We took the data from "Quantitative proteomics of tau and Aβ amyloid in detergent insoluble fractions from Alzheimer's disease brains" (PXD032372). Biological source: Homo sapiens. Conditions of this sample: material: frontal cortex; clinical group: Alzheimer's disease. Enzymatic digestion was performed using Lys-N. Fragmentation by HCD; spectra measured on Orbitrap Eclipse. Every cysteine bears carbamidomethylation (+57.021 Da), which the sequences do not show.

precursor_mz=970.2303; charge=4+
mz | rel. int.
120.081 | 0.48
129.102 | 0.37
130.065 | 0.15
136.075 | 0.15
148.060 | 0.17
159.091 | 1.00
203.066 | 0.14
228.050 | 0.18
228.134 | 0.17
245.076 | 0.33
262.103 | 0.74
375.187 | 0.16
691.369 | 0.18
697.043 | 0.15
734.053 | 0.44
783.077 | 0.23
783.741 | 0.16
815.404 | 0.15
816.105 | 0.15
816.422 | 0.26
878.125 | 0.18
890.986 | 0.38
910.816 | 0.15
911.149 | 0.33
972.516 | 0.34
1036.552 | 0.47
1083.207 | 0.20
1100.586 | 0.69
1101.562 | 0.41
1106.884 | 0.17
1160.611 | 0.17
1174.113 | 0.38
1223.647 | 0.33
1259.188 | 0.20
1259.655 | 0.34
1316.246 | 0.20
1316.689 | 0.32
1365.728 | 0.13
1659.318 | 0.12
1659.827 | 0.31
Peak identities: [(148.060, "y1 +E"), (262.103, "y2 +N"), (375.187, "y3 +I"), (890.986, "b16²⁺"), (972.516, "b17²⁺ +Y"), (1036.552, "b18²⁺ +Q"), (691.369, "b18³⁺"), (1100.586, "b19²⁺ +Q"), (734.053, "b19³⁺"), (1174.113, "b20²⁺ +F"), (783.077, "b20³⁺"), (1223.647, "b21²⁺ +V"), (816.105, "b21³⁺"), (1365.728, "b24²⁺ +ANV"), (910.816, "b24³⁺"), (1659.318, "b29²⁺"), (245.076, "y2-NH3"), (120.081, "b2-H2O²⁺"), (228.134, "IN internal"), (136.075, "immonium Y"), (159.091, "immonium W"), (911.149, "b24³⁺ 13C"), (1659.827, "b29²⁺ 13C")]
Suggested sequence: KQLAAARGQRLEESLEYQQFVANVEEEEAWINE
Confidence in the match: strong, 90%
Modified residues: none
Error: +0.1 ppm
Share of listed intensity explained: 67%
Bonds covered: 11 of 32
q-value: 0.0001
From protein: Spectrin alpha chain, non-erythrocytic 1 (SPTAN1, Q13813)
Taxon: Homo sapiens
Observed mass: 3876.892 Da